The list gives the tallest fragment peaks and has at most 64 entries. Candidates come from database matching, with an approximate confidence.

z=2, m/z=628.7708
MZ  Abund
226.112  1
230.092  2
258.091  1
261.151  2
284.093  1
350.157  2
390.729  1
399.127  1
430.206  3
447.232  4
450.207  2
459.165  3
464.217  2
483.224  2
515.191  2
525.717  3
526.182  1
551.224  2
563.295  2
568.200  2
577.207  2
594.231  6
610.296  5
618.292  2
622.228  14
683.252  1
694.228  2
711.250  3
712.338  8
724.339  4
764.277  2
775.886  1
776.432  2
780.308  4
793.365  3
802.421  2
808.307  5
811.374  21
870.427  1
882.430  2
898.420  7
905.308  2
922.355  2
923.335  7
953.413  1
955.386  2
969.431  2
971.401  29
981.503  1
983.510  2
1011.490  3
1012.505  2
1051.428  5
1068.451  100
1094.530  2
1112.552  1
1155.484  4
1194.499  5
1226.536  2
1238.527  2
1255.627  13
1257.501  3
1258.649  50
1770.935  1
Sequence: TSPC[Carbamidomethyl]SNYWNK
Est. probability: 0.99
Mods: carbamidomethylation on C4
Chemical formula: C54H77N15O18S
Error: -1.7 ppm
Explained intensity: 54%
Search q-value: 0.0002
Source protein: Sperm microtubule inner protein 6 (SPMIP6, Q2MH31)
Location: 112-121
Organism: Mus musculus
Measured neutral mass: 1255.527 Da
Fragment ions: y8 = 1068.451; y7 = 971.401; y6 = 811.374; int PC[Carbamidomethyl]SNY = 622.228; int PC[Carbamidomethyl]SNYW = 808.307; y8-NH3 = 1051.428; y4 = 610.296; y5 = 724.339; y9 = 1155.484; y3 = 447.232; y6-H2O = 793.365; int PC[Carbamidomethyl]SN = 459.165; y3-NH3 = 430.206; y2 = 261.151; int SNYW = 551.224; b5-H2O = 515.191; int PC[Carbamidomethyl] = 258.091

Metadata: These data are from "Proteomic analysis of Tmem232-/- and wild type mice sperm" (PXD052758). Sample source (organism): Mus musculus. Experimental condition: material: sperm from caudal epididymis; time: 8 weeks old; multiplexed genotypes: Tmem232 knockout and wild type. Proteins were cut into peptides with trypsin. Acquisition was done on timsTOF Pro. Fragments with a clear isotope pattern were recalculated as singly charged ions.